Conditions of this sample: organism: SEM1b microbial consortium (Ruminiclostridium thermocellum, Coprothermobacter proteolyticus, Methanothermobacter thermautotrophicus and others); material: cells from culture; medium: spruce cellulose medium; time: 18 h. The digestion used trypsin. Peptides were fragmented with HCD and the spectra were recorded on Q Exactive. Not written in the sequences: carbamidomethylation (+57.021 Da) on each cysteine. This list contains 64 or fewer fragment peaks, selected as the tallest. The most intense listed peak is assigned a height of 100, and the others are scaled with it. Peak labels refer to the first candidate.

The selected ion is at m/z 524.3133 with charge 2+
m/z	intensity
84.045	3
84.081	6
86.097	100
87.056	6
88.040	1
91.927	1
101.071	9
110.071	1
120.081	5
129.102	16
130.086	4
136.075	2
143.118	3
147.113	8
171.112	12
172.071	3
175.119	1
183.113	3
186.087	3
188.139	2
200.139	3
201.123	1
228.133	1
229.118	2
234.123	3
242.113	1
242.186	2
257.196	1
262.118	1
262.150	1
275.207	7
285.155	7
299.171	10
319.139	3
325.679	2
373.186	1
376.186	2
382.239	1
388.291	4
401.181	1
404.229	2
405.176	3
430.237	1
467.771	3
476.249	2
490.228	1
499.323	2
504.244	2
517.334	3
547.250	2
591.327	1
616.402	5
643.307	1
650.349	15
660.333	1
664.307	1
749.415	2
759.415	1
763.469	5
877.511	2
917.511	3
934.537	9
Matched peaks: 84.045 is immonium E-H2O, 84.081 is immonium K-NH3, 86.097 is immonium L/I, 87.056 is immonium N, 120.081 is immonium F, 129.102 is y_1-H2O, 130.086 is y_1-NH3, 143.118 is a_2, 147.113 is y_1, 171.112 is b_2, 172.071 is internal GN, 201.123 is internal VE-CO, 229.118 is internal VE, 234.123 is internal NF-CO, 242.186 is internal IK, 257.196 is y_2-H2O, 262.118 is internal NF, 275.207 is y_2, 285.155 is b_3, 319.139 is internal GNF, 376.186 is internal FVE, 382.239 is y_6^2, 388.291 is y_3, 467.771 is y_8^2, 490.228 is internal NFVE, 499.323 is y_4-H2O, 517.334 is y_4, 616.402 is y_5, 643.307 is b_6-NH3, 660.333 is b_6, 763.469 is y_6, 877.511 is y_7, 917.511 is y_8-NH3, 934.537 is y_8
Peptide call: IGNFVEIKK - very high
Mods: none
Molecular formula: C49H82N12O13
Monoisotopic mass: 1046.6124 Da
Precursor mass error: -0.4 ppm
Intensity explained: 75%
Protein: Bifunctional protein GlmU (glmU, B5Y8K8)
Organism: Coprothermobacter proteolyticus
Observed mass: 1046.612 Da
Order not shown by the fragments: none